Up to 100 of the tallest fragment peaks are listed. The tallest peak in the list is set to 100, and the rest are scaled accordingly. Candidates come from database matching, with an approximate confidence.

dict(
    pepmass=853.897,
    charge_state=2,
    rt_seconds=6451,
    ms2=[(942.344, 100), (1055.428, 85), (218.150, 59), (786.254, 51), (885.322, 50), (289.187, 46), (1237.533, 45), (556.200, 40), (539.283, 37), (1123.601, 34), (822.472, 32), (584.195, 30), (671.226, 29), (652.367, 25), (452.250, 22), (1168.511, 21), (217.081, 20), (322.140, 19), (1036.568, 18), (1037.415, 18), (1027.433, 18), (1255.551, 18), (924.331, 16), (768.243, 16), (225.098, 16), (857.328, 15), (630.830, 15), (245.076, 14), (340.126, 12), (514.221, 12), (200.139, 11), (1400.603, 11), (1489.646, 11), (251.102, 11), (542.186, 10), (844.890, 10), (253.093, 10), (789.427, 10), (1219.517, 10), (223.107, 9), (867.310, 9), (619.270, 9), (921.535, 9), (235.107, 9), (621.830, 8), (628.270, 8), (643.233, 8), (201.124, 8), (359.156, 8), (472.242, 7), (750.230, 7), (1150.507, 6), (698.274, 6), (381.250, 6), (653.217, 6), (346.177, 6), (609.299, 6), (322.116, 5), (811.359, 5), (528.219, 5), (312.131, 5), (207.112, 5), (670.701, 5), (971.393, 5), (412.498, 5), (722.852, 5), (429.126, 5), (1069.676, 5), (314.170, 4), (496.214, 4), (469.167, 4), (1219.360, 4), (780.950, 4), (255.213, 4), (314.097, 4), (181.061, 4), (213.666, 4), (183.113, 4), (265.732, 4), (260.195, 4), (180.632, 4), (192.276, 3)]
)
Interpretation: DESDHSDVGILSYAAK
How sure: very high, 99%
Molecular formula: C72H111N19O29
Cleavages seen: 12 of 15
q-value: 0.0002
Taxon: Chlorobaculum tepidum
Measured neutral mass: 1705.779 Da
Order not fixed by the main ion series: D1-E2, S3-D4, A15-K16
Peak identities:
| m/z | ion |
|---|---|
| 200.139 | y2-H2O |
| 201.124 | y2-NH3 |
| 207.112 | int(YA-CO) |
| 217.081 | a2 |
| 218.150 | y2 |
| 223.107 | int(SY-CO) |
| 225.098 | int(HS) |
| 235.107 | int(YA) |
| 245.076 | b2 |
| 251.102 | int(SY) |
| 253.093 | int(DH) |
| 289.187 | y3 |
| 314.097 | b3-H2O |
| 322.116 | int(SDH-H2O) |
| 322.140 | int(SYA) |
| 340.126 | int(SDH) |
| 359.156 | int(SDVG) |
| 429.126 | b4-H2O |
| 452.250 | y4 |
| 469.167 | int(ESDH) |
| 528.219 | b10^2 |
| 539.283 | y5 |
| 556.200 | a5 |
| 584.195 | b5 |
| 619.270 | b12-H2O^2 |
| 621.830 | y12-H2O^2 |
| 628.270 | b12^2 |
| 630.830 | y12^2 |
| 643.233 | a6 |
| 652.367 | y6 |
| 653.217 | b6-H2O |
| 671.226 | b6 |
| 722.852 | y14-H2O^2 |
| 768.243 | b7-H2O |
| 786.254 | b7 |
| 822.472 | y8 |
| 844.890 | precursor-H2O^2 |
| 857.328 | a8 |
| 867.310 | b8-H2O |
| 885.322 | b8 |
| 921.535 | y9 |
| 924.331 | b9-H2O |
| 942.344 | b9 |
| 1027.433 | a10 |
| 1036.568 | y10 |
| 1037.415 | b10-H2O |
| 1055.428 | b10 |
| 1123.601 | y11 |
| 1150.507 | b11-H2O |
| 1168.511 | b11 |
| 1237.533 | b12-H2O |
| 1255.551 | b12 |
| 1400.603 | b13-H2O |
| 1489.646 | b14 |

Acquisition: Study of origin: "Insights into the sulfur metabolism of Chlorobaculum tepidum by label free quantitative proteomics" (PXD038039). Sampled organism(s): Chlorobaculum tepidum TLS. The sample: material: whole cell lysate; time: 20 hours post incubation. Enzyme: trypsin. Peptides were fragmented with HCD.